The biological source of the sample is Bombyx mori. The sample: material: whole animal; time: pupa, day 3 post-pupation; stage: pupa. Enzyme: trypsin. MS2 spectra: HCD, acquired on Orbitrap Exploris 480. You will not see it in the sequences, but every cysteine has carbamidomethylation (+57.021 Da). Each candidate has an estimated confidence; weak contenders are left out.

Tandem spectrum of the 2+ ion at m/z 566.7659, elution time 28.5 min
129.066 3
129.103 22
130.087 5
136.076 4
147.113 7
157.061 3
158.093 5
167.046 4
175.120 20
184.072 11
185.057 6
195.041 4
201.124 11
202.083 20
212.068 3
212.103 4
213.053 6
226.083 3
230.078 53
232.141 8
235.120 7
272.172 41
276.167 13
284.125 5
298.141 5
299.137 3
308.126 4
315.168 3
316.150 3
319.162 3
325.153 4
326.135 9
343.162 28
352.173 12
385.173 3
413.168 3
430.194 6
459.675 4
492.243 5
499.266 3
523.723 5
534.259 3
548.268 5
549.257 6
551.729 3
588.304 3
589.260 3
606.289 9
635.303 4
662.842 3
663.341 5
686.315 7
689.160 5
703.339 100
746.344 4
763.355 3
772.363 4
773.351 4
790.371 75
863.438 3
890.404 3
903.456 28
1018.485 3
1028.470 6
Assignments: y1 +R = 175.120; y2 +T = 276.167; y4 +SE = 492.243; y5 +N = 606.289; y6 +P = 703.339; y6^2+ = 352.173; y7 +S = 790.371; y8 +L = 903.456; y9 +D = 1018.485; b2 +ND = 230.078; b3 +L = 343.162; b4 +S = 430.194; y1-17 = 158.093; y5-17 = 589.260; y6-17 = 686.315; y7-18 = 772.363; y7-17 = 773.351; b2-18 = 212.068; b2-17 = 213.053; b3-18 = 325.153; b3-17 = 326.135; b4-17 = 413.168; a2 = 202.083; a3 = 315.168; int LS = 201.124; int PN = 212.103; int DLS-18 = 298.141; int SPN = 299.137; int DLS = 316.150
Best hit: NDLSPNSETR [0.99]
Mods: none
Monoisotopic mass: 1131.5156 Da
Mass error: +1.4 ppm
Bonds covered: 8 of 9
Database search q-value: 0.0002
Order not shown by the fragments: S7-E8